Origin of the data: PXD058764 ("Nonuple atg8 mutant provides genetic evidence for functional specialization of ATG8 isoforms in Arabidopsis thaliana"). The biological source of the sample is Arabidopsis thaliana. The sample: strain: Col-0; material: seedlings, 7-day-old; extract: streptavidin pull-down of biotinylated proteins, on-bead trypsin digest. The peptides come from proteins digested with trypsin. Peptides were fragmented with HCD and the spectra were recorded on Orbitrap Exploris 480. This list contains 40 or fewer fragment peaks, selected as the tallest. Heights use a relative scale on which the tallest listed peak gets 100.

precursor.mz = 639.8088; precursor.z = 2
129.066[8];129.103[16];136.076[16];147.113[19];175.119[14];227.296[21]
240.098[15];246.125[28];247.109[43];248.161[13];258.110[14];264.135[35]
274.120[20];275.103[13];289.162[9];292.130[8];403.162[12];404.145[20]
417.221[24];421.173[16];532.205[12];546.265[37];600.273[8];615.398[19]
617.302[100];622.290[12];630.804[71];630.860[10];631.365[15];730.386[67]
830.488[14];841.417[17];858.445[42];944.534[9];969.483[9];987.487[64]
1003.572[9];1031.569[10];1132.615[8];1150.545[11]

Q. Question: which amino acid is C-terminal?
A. Arginine (R).

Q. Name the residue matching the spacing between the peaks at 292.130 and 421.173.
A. The separation is 129.043, consistent with glutamate (E) at residue mass 129.043.

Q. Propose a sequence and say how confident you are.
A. QYEQLAEQNR - 99%

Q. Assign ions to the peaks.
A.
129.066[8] n/a;129.103[16] n/a;136.076[16] Y immonium;147.113[19] n/a;175.119[14] y1;227.296[21] n/a
240.098[15] EQ-H2O internal;246.125[28] n/a;247.109[43] n/a;248.161[13] n/a;258.110[14] EQ internal;264.135[35] a2
274.120[20] b2-H2O;275.103[13] b2-NH3;289.162[9] y2;292.130[8] b2;403.162[12] b3-H2O;404.145[20] b3-NH3
417.221[24] y3;421.173[16] b3;532.205[12] b4-NH3;546.265[37] y4;600.273[8] y5-NH3;615.398[19] n/a
617.302[100] y5;622.290[12] n/a;630.804[71] parent-H2O^2+;630.860[10] n/a;631.365[15] n/a;730.386[67] y6
830.488[14] n/a;841.417[17] y7-NH3;858.445[42] y7;944.534[9] n/a;969.483[9] y8-H2O;987.487[64] y8
1003.572[9] n/a;1031.569[10] n/a;1132.615[8] n/a;1150.545[11] y9

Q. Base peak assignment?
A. The annotation at m/z 617.302 is y5, which stands for the last 5 residues (AEQNR), charge 1+.